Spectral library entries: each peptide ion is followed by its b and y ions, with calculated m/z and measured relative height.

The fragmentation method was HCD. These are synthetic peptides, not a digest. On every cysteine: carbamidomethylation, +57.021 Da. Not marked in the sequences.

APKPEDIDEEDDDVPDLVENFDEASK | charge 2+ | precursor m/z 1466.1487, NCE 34
169.097 264 b2
234.145 235 y2
297.192 190 b3
305.182 309 y3
434.225 304 y4
549.251 362 y5
638.314 232 b6
696.320 288 y6
751.398 188 b7
810.363 490 y7
866.425 177 b8
939.405 626 y8
995.468 100 b9
1038.474 236 y9
1124.511 84 b10
1151.558 277 y10
1239.538 102 b11
1354.564 145 b12
1363.638 999 y12
1462.706 144 y13
1469.591 246 b13
1568.660 438 b14
1577.733 77 y14

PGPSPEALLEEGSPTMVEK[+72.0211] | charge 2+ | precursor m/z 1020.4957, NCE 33
155.081 15 b2
565.262 136 b6
636.299 82 b7
646.308 58 y11²⁺
702.850 68 y12²⁺
738.369 91 y13²⁺
749.383 75 b8
863.418 147 y7
1291.609 999 y11
1404.693 440 y12
1475.730 284 y13

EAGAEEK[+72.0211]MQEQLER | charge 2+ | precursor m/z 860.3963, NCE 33
175.119 377 y1
201.087 131 b2
258.108 301 b3
304.162 185 y2
329.146 81 b4
417.246 150 y3
458.188 57 b5
545.304 263 y4
567.285 25 y8²⁺
587.231 18 b6
674.347 341 y5
787.347 24 b7
802.405 565 y6
933.446 999 y7
1133.562 659 y8
1262.604 565 y9
1391.647 398 y10
1462.684 63 y11
1519.706 138 y12